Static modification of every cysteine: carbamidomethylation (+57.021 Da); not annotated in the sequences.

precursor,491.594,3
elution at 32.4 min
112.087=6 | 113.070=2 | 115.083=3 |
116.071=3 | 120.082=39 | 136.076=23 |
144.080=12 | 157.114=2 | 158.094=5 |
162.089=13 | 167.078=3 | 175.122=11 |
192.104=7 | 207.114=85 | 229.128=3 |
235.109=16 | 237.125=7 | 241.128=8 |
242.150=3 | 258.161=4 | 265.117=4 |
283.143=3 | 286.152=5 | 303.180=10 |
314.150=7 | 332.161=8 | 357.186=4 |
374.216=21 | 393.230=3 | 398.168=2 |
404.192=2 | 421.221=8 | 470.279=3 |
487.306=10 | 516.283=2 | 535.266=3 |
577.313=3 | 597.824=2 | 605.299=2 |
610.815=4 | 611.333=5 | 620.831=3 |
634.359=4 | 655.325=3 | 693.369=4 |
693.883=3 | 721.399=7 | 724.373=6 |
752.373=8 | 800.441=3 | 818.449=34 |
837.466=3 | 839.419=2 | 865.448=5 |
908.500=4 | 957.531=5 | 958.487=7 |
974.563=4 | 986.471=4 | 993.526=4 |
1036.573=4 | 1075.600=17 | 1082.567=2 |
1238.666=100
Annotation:
175.122  y1+ +R
303.180  y3+ +GA
374.216  y4+ +A
487.306  y5+ +L
634.359  y6+ +F
721.399  y7+ +S
818.449  y8+ +P
974.563  y9+ +R
1075.600  y10+ +T
1238.666  y11+ +Y
693.369  y12++ +F
235.109  b2+ +SF
398.168  b3+ +Y
655.325  b5+ +TR
752.373  b6+ +P
839.419  b7+ +S
986.471  b8+ +F
158.094  y1-NH3+
229.128  y2-NH3+
286.152  y3-NH3+
357.186  y4-NH3+
470.279  y5-NH3+
800.441  y8-H2O+
957.531  y9-NH3+
611.333  y11-NH3++
605.299  b11-H2O++
207.114  a2+
724.373  a6+
237.125  internal YT-CO
242.150  internal LAG
265.117  internal YT
314.150  internal PSF-H2O
332.161  internal PSF
421.221  internal YTR
516.283  internal PSFLA
112.087  imm(R-NH3)
120.082  imm(F)
136.076  imm(Y)
Top hit: SFYTRPSFLAGAR
Conf.: 99%
PTMs: none
Elemental formula: C68H101N19O18
Monoisotopic mass: 1471.7572 Da
Cleavages seen: 11 of 12
Measured neutral mass: 1471.760 Da

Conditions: The sample: organism: Hordeum vulgare; material: seed embryo; extract: phosphopeptide enrichment (HAMMOC). The digestion used trypsin. Instrument of acquisition: TripleTOF 5600.